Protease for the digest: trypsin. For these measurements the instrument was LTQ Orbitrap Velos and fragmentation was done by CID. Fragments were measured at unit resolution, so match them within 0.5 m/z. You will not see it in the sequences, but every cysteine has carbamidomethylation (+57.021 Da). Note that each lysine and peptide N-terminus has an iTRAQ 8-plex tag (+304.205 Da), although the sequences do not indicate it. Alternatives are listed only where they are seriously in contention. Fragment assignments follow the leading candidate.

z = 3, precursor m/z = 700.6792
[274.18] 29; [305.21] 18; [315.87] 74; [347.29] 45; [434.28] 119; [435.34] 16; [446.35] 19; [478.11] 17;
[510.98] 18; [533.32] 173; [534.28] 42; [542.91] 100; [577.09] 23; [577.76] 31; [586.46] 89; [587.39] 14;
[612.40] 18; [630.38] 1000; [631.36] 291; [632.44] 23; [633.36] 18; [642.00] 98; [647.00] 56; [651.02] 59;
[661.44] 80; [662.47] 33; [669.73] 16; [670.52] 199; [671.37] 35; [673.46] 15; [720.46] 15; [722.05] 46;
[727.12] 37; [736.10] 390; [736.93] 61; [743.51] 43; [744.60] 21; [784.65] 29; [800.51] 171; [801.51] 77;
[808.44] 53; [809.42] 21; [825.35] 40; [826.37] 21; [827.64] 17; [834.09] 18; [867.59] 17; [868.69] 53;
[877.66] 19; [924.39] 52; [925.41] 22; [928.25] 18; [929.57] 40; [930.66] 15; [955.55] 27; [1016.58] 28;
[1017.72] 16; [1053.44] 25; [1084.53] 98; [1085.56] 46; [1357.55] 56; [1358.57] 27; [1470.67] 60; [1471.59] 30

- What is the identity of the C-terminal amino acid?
  Arginine, i.e. R.

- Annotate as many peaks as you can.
  347.29: y3 | 630.38: y6 | 315.87: y6++ | 743.51: y7 | 800.51: y8 | 929.57: y9 | 1016.58: y10 | 647.00: y12++ | 434.28: b1 | 661.44: b3 | 808.44: b4 | 955.55: b5 | 1084.53: b6 | 542.91: b6++ | 586.46: b7++ | 651.02: b8++ | 1357.55: b9 | 1470.67: b10 | 736.10: b10++ | 642.00: b8-H2O++ | 670.52: b9-H2O++ | 533.32: y5 or b2 | 435.34: b1 iso1 | 631.36: y6 iso1 | 662.47: b3 iso1 | 744.60: y7 iso1 | 801.51: y8 iso1 | 809.42: b4 iso1 | 930.66: y9 iso1 | 1017.72: y10 iso1 | 1085.56: b6 iso1 | 1358.57: b9 iso1 | 1471.59: b10 iso1

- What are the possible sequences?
  EVQM[Oxidation]M[Oxidation]ESEGLPSVTAR [99%]

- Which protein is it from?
  Golgin B1 (Golgb1, G3V6A8, Rattus norvegicus), residues 597 to 612.

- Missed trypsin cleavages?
  No missed cleavages.

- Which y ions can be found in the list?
  y3, y6, y7, y8, y9, y10 and y12.

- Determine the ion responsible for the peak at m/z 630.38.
  The signal at m/z 630.38 corresponds to y6, namely the last 6 residues (PSVTAR), charge 1+.